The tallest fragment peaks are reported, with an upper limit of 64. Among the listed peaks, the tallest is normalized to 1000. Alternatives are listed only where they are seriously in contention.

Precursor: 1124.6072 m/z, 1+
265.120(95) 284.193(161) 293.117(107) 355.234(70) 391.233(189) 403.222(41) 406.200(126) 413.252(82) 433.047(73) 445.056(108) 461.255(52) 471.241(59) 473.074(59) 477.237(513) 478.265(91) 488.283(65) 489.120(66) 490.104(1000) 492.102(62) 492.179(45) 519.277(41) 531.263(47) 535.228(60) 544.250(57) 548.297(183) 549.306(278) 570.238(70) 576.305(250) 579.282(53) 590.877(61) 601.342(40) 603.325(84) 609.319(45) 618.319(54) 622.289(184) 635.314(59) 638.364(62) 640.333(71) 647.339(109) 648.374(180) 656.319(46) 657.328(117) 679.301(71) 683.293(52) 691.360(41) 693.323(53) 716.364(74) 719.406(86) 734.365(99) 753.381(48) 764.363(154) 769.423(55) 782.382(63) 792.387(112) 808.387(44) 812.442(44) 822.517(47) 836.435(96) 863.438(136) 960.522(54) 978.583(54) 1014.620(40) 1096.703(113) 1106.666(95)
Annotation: 391.233 y3, 478.265 y4, 549.306 y5, 648.374 y6, 719.406 y7, 293.117 b2, 406.200 b3, 477.237 b4, 576.305 b5, 647.339 b6, 734.365 b7, 716.364 b7-H2O, 863.438 b8-H2O, 265.120 a2, 284.193 internal LAV, 355.234 internal LAVA
Suggested sequence: YELAVASFPK
Reliability: confident
Elemental formula: C54H81N11O15
Monoisotopic mass: 1123.5914 Da
Precursor error: +7.6 ppm
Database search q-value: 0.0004
Source protein: Cytochrome c oxidase subunit 7A2, mitochondrial (COX7A2, P14406)
Protein positions: 71-80
Observed mass: 1123.600 Da

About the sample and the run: Sampled organism(s): Homo sapiens. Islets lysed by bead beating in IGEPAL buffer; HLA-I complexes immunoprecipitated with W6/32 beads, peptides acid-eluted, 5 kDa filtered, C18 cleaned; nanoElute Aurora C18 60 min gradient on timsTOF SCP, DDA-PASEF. Sample conditions: material: pancreatic islets; clinical group: non-diabetic donor; treatment: none (untreated); extract: HLA class I-bound peptides (W6/32 immunoprecipitation). Protease digestion: not performed. Instrument | timsTOF SCP.